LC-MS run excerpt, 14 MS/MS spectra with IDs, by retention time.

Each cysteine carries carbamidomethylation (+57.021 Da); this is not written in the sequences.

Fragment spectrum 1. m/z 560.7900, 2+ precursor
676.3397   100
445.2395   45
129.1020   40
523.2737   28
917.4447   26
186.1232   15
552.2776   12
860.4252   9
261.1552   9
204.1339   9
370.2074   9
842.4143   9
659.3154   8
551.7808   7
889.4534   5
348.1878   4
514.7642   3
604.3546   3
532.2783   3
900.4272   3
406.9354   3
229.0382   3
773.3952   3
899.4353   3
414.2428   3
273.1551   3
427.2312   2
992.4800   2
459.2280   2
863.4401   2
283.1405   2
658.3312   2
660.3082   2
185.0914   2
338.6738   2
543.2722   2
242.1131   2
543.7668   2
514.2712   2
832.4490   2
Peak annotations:
ion	m/z
y2	204.13
y3	261.16
y4	348.19
y5	445.24
y8	863.44
y9	992.48
b3	414.24
b5	676.34
b5++	338.67
b6	773.40
b7	860.43
b8	917.44
b8++	459.23
b9++	523.27
y2-H2O	186.12
y5-H2O	427.23
b5-H2O	658.33
b5-NH3	659.32
b7-H2O	842.41
b8-H2O	899.44
b8-NH3	900.43
b9-H2O++	514.27
b9-NH3++	514.76
a8	889.45
precursor-H2O++	551.78
precursor-NH3++	552.28
internal-PS	185.09
internal-PSG	242.11
internal-SGK	273.16
internal-PSGK	370.21
Likeliest peptide: KERFDPSGKG [secure]

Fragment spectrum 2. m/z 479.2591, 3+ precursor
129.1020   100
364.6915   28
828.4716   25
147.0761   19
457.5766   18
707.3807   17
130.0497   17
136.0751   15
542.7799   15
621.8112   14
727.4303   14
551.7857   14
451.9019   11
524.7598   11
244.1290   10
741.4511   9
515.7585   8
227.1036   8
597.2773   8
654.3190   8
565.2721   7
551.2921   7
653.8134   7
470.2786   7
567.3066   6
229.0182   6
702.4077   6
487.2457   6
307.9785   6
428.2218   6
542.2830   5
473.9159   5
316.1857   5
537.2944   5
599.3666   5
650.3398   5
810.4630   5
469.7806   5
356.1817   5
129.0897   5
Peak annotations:
ion	m/z
y1	147.08
b2	244.13
b4	537.29
b9++	524.76
y1-NH3	130.05
b2-NH3	227.10
b9-H2O++	515.76
Likeliest peptide: KDHRPETPSIKQ [probable]

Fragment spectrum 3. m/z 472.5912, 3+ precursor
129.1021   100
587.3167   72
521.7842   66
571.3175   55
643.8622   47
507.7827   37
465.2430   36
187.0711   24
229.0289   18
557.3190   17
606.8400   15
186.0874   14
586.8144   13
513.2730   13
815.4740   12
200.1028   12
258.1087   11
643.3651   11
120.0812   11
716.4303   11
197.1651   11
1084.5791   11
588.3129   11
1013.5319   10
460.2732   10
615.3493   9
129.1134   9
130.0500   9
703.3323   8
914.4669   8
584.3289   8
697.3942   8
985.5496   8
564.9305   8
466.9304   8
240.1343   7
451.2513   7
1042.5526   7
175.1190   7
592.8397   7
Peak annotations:
ion	m/z
b9++	465.24
b10	1042.55
b10++	521.78
b11++	571.32
b12++	606.84
y2-H2O	186.09
y2-NH3	187.07
y3-NH3	258.11
b10-NH3++	513.27
imm R	129.11
Likeliest peptide: KSASAAQRELVAQG [probable]

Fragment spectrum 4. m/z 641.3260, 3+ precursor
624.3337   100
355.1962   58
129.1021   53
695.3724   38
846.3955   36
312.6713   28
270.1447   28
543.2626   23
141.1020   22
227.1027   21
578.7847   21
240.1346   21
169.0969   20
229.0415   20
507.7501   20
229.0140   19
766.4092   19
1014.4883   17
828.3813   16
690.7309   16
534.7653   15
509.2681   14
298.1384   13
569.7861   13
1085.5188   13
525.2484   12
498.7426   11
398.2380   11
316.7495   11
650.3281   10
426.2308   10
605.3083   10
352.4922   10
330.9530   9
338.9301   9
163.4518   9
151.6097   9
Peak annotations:
ion	m/z
y3	270.14
y4	398.24
y6	624.33
y6++	312.67
y7	695.37
y8	766.41
b9	846.40
b11	1014.49
b11++	507.75
b12	1085.52
b12++	543.26
b13++	578.78
y5-H2O	509.27
b2-NH3	240.13
b9-H2O	828.38
b11-H2O++	498.74
b13-H2O++	569.79
internal-PA-CO	141.10
internal-PA	169.10
internal-PE	227.10
internal-APE	298.14
internal-PEK	355.20
Likeliest peptide: KQSSGPSSSPAAAAAPEKPGP [probable]

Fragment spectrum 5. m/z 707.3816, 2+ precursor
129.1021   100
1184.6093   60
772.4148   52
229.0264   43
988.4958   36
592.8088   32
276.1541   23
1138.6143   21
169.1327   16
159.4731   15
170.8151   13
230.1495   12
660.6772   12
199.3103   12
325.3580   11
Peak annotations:
ion	m/z
y2	276.15
y8	772.41
y10	988.50
y12	1184.61
y12++	592.81
b2	230.15
b12	1138.61
Likeliest peptide: KTPVTDPATGAVKE [probable]

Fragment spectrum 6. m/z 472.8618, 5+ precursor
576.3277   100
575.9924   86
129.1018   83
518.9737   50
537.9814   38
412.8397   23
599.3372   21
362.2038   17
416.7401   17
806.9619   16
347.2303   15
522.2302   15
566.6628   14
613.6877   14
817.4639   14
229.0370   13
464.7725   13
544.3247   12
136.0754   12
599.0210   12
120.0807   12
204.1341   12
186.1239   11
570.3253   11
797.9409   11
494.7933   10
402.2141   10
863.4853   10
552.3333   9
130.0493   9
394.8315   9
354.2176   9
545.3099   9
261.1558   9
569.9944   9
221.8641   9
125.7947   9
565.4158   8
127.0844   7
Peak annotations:
ion	m/z
y2	204.13
y3	261.16
y4	362.20
y5	522.23
b13+++	518.97
b14+++	537.98
b15++	863.49
b15+++	575.99
b16+++	613.69
y2-H2O	186.12
b15+++ M+1	576.33
Likeliest peptide: KRLTERSRVITVDGNICTGKG [probable]

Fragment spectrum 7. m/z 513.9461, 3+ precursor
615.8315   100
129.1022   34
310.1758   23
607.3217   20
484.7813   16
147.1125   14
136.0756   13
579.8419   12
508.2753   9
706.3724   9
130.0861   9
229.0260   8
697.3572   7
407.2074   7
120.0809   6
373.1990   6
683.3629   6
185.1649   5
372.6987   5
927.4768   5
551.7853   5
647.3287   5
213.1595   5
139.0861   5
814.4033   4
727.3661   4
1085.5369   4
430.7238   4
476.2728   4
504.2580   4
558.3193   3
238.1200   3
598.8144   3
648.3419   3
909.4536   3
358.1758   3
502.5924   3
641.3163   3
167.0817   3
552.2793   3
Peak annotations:
ion	m/z
y1	147.11
y2	310.18
y11++	706.37
b8++	484.78
b9++	558.32
b10++	615.83
b11++	697.36
y1-H2O	129.10
y1-NH3	130.09
y10-NH3++	641.32
b8-NH3++	476.27
b10-NH3++	607.32
precursor-NH3+++	508.28
imm F	120.08
imm Y	136.08
Likeliest peptide: KLEGRRLDFDYK [probable]

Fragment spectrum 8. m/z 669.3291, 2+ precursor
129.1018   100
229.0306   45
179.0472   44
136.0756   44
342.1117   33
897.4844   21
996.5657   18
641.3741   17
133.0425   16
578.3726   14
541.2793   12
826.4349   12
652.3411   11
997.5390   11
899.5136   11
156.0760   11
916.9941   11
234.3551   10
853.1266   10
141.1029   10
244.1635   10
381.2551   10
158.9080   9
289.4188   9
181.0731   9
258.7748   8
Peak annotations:
ion	m/z
y1	179.05
y2	342.11
b8	826.43
b9	897.48
b10	996.57
imm C(cam)	133.04
imm Y	136.08
Likeliest peptide: KLVNANGEAVYC [probable]

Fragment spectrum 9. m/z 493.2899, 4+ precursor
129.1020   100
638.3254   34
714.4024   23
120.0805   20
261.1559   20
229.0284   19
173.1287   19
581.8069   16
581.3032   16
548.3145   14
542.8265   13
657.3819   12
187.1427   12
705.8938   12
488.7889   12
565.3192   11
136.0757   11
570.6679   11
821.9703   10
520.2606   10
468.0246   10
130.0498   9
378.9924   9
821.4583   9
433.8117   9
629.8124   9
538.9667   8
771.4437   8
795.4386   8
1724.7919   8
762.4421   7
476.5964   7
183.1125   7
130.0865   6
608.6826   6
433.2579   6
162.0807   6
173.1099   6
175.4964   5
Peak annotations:
ion	m/z
y2	261.16
y12+++	476.60
y14++	821.46
b6	657.38
b7	714.40
b15+++	570.67
b16+++	608.68
y1-H2O	129.10
y1-NH3	130.09
y12-NH3++	705.89
y13-NH3++	762.44
precursor-H2O++++	488.79
Likeliest peptide: KSLTINGKEQLLRLDNK [probable]

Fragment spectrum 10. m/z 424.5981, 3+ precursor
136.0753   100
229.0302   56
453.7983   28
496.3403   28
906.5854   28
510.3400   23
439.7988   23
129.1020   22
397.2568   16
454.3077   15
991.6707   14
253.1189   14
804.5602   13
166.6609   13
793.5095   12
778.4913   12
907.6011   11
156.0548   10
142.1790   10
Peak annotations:
ion	m/z
y2	253.12
b7	793.51
b7++	397.26
b8	906.59
b8++	453.80
b9++	510.34
imm Y	136.08
Likeliest peptide: KLNPRLAILYA [probable]

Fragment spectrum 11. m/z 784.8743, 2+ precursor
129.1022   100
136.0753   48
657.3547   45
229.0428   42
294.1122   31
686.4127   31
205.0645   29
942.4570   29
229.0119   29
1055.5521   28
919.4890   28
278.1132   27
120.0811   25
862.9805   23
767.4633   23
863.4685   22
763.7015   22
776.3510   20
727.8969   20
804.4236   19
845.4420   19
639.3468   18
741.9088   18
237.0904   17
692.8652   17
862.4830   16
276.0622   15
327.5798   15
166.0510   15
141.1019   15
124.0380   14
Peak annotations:
ion	m/z
y2	237.09
y3	294.11
b7	657.35
b10	942.46
b11	1055.55
b7-H2O	639.35
precursor-NH3++	776.35
internal-GYG	278.11
imm Y	136.08
Likeliest peptide: KAALDGTPGMIGYGM(ox)A [probable]

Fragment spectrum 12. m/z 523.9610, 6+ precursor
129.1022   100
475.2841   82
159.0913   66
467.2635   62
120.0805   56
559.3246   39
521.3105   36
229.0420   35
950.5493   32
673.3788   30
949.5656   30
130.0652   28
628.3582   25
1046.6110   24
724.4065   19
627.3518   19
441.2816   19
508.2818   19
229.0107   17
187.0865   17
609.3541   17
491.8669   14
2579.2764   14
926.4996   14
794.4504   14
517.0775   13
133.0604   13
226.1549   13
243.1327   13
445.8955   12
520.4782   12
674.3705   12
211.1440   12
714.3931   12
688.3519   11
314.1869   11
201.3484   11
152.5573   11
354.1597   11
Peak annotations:
ion	m/z
y6	724.41
y8	949.57
y8++	475.28
y9	1046.61
y10++	559.32
y12++	673.38
y14++	794.45
b5	441.28
b6	627.35
b6++	314.19
b6-H2O	609.35
imm W	159.09
Likeliest peptide: KAAVAWEAGKPLSIEEIEVAPPKAHEVRI [probable]

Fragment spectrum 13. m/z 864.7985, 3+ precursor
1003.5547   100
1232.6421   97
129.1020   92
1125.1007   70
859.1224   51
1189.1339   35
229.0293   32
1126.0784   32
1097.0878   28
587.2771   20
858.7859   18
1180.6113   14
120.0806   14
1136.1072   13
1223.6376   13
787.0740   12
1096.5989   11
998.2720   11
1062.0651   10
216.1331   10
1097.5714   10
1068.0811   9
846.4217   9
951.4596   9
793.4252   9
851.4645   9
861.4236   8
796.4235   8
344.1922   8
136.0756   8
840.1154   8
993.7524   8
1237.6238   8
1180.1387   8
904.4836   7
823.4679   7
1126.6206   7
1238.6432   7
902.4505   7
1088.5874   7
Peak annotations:
ion	m/z
y19++	1003.55
y20++	1068.08
y21++	1096.60
y22++	1125.10
y23++	1189.13
y24++	1232.64
b2	216.13
b3	344.19
b6	587.28
y23-H2O++	1180.14
y23-NH3++	1180.61
y24-H2O++	1223.64
b21-NH3++	1062.07
precursor-H2O+++	858.79
precursor-NH3+++	859.12
imm F	120.08
imm Y	136.08
Likeliest peptide: KSQGGEPTYNVAVGRAGRVLVFVMG [probable]

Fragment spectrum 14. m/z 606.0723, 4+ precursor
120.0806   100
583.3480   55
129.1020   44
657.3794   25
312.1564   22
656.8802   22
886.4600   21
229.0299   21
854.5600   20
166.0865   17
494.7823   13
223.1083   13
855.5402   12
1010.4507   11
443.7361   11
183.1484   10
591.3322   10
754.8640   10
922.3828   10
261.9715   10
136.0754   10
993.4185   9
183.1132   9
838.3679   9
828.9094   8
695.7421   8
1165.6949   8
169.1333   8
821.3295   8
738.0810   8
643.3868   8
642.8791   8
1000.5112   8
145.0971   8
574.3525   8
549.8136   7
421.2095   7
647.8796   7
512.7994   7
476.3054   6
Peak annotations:
ion	m/z
y7	838.37
y9	1010.45
b8	854.56
b9++	476.31
b11	1165.69
b11++	583.35
b12++	656.88
y7-NH3	821.33
y9-NH3	993.42
b11-H2O++	574.35
b12-H2O++	647.88
internal-PVD	312.16
imm F	120.08
b12++ M+1	657.38
Likeliest peptide: KNGVKITLPVDFVTADKFDENA [probable]

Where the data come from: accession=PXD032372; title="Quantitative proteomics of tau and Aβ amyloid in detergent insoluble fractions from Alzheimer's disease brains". Sample organism: Homo sapiens. Peptides were produced with Lys-N as the protease. Precursors were fragmented using HCD; instrument: Orbitrap Eclipse.